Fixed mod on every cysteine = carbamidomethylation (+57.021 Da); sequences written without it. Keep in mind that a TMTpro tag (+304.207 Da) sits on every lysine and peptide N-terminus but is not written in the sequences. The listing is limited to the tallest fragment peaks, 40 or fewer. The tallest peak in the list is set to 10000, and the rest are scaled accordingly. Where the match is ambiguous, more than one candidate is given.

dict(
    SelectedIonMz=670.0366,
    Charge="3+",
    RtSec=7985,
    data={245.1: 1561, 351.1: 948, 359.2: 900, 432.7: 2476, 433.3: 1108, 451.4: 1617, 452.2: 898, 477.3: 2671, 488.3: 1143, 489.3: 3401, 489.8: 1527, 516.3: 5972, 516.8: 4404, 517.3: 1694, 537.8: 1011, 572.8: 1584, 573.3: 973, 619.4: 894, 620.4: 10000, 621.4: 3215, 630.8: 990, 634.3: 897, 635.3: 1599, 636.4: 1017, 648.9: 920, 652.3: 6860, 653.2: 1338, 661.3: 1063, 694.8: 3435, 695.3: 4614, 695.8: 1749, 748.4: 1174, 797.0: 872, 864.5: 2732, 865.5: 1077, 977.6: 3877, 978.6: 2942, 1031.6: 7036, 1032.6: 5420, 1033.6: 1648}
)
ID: TTLPM[+15.9949]LPWLM[+15.9949]AEIR
Posterior probability: 0.90
Modified residues: oxidation on M5 and oxidation on M10 | Formula: C85[13C]7H151N19[15N]2O24S2 | Theoretical neutral mass: 2007.0858 Da | Precursor mass error: +1.1 ppm | Matched intensity: 58% | Bonds covered: 7 of 13 | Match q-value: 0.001 | Residues the ladder does not order: T1-L3, P4-M5, A11-R14
Fragment ions:
  488.3 y4
  489.3 b2-H2O or b6++
  516.3 y8++
  537.8 b7++
  572.8 y9++
  620.4 b3
  621.4 b3 isotope
  630.8 b8++
  635.3 y5
  695.3 y11++
  748.4 y6
  864.5 b5
  865.5 b5 isotope
  977.6 b6
  978.6 b6 isotope
  1031.6 y8
  1032.6 y8 isotope

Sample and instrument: Sample from Homo sapiens. Sample conditions: strain: Ramos; material: cells; extract: streptavidin enrichment of probe-labelled proteins (protein-directed ABPP); method: TMT multiplex, MS3, Orbitrap; multiplexed conditions: DMSO or competitors FWG-1A, FWG-1B, FWG-2A, FWG-2B (50 µM, 3 h) followed by alkyne probes FWG-3A, FWG-3B, FWG-4A, FWG-4B (10 µM, 1 h); fraction: 01. Proteins were subjected to digestion with trypsin. Dissociation method: CID. Fragments were measured at unit resolution, so match them within 0.5 m/z.